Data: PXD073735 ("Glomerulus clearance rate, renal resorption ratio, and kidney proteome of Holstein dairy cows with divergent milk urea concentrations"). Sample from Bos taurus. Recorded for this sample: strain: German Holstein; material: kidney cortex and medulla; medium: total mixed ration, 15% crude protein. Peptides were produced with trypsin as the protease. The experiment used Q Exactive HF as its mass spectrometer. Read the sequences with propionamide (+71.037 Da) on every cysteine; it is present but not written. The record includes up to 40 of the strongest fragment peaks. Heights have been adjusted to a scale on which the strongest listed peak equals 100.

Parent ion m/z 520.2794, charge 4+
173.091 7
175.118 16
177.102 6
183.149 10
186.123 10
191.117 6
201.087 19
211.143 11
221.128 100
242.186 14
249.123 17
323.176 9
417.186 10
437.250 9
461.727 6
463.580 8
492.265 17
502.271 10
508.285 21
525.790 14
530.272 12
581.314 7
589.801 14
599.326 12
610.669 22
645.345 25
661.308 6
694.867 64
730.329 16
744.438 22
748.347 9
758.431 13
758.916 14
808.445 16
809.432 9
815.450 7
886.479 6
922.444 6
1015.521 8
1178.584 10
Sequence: TFAEIKPLYEQLHAYVR (high)
PTMs: none
Molecular formula: C98H148N24O26
Matched intensity: 69%
Bond coverage: 12 of 16
Source protein: Angiotensin-converting enzyme 2 (ACE2, Q58DD0)
Observed mass: 2077.088 Da
Residues whose order the peaks leave open: T1-F2, A3-E4, P7-L8, Y15-V16
Fragment annotation:
173.091 7 int. AE-28
175.118 16 y1
177.102 6 ?
183.149 10 int. PL-28
186.123 10 ?
191.117 6 ?
201.087 19 int. AE
211.143 11 int. PL
221.128 100 a2
242.186 14 int. IK
249.123 17 b2
323.176 9 y5^2
417.186 10 ?
437.250 9 y3
461.727 6 ?
463.580 8 y11^3
492.265 17 ?
502.271 10 ?
508.285 21 y4
525.790 14 ?
530.272 12 ?
581.314 7 ?
589.801 14 y9^2
599.326 12 ?
610.669 22 y15^3
645.345 25 y5
661.308 6 ?
694.867 64 y11^2
730.329 16 ?
744.438 22 ?
748.347 9 ?
758.431 13 y6
758.916 14 y12^2
808.445 16 ?
809.432 9 ?
815.450 7 y13^2
886.479 6 y7
922.444 6 ?
1015.521 8 y8
1178.584 10 y9